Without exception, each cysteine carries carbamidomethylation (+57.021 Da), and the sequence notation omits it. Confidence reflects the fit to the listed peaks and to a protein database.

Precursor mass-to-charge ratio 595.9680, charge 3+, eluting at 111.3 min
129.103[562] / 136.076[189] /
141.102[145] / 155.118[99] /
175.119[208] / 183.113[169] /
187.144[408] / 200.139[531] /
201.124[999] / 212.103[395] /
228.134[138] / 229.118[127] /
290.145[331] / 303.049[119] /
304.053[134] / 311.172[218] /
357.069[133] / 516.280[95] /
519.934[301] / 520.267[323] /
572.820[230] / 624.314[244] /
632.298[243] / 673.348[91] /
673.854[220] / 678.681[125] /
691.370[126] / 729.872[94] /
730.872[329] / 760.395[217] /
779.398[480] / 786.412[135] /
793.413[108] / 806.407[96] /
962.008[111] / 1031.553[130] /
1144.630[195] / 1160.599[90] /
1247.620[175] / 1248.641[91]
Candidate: DIPNVSESALKNLDDR
Estimated confidence: fairly high, 90%
Modified residues: none; Protein: DNA-directed RNA polymerase subunit beta (rpoB, Q932F8); Location: 811-826; Taxon: Staphylococcus aureus; Measured neutral mass: 1784.882 Da; Order not shown by the fragments: D1-I2, S8-L10, N12-L13
Labelled peaks:
mz,ion
175.119,y1+
290.145,y2+
632.298,y5+
760.395,y6+
1031.553,y9+
516.280,y9++
1160.599,y10+
1247.620,y11+
624.314,y11++
673.854,y12++
730.872,y13++
779.398,y14++
519.934,y14+++
229.118,b2+
691.370,b13++
806.407,b15++
201.124,a2+
200.139,internal-NL-CO
212.103,internal-PN
228.134,internal-NL
311.172,internal-PNV
520.267,y14+++ isotope

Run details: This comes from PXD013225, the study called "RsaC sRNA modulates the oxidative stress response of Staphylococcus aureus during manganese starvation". This one is from Staphylococcus aureus. The study examines how the atypical small RNA RsaC of Staphylococcus aureus controls the oxidative stress response, manganese import and nutritional immunity. Label-free proteomics compared cytoplasmic proteins of tested strains grown for 6 h in BHI or in manganese-depleted (chelex-treated) BHI with or without added MnCl2. Experimental condition: material: cytoplasmic proteins; method: label-free nanoLC-MS/MS. Proteolysis: trypsin.